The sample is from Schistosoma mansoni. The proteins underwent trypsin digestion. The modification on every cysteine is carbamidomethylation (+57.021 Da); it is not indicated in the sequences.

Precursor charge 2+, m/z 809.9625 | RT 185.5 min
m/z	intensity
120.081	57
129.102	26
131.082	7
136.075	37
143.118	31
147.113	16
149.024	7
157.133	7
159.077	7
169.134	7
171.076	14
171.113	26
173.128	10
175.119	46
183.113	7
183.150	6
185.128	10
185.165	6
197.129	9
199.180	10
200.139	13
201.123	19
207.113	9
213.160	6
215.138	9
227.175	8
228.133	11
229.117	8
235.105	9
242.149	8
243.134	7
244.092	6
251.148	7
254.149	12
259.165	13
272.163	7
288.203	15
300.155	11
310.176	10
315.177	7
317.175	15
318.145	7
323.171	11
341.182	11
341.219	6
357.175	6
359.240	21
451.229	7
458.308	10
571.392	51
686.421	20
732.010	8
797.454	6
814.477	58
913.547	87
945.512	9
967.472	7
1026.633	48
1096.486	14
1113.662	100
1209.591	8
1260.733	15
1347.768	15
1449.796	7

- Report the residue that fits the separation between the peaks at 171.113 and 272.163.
  Delta = 101.050; match: threonine (T) (residue mass 101.048).

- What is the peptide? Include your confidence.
  GITSFSLVQDLVAIR
How sure: 99%

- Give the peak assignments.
  1113.66 is y(10); 913.55 is y(8); 814.48 is y(7); 120.08 is imm(F); 571.39 is y(5); 1026.63 is y(9); 175.12 is y(1); 143.12 is a(2); 171.11 is b(2); 359.24 is y(3); 686.42 is y(6); 201.12 is internal SL; 1260.73 is y(11); 288.20 is y(2); 1347.77 is y(12); 200.14 is internal VQ-28; 254.15 is b(3)-18; 228.13 is internal VQ; 341.18 is b(4)-18; 185.13 is internal AI; 458.31 is y(4); 173.13 is internal SL-28; 215.14 is internal IT; 197.13 is internal IT-18; 207.11 is internal SF-28; 235.11 is internal SF; 229.12 is internal DL; 272.16 is b(3); 157.13 is internal AI-28; 183.11 is internal SL-18; 341.22 is internal LVQ; 213.16 is internal LV; 244.09 is internal QD; 797.45 is y(7)-17; 185.17 is internal LV-28; 357.18 is internal QDL

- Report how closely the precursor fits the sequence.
  Calc. m/z 809.9618, error +0.9 ppm.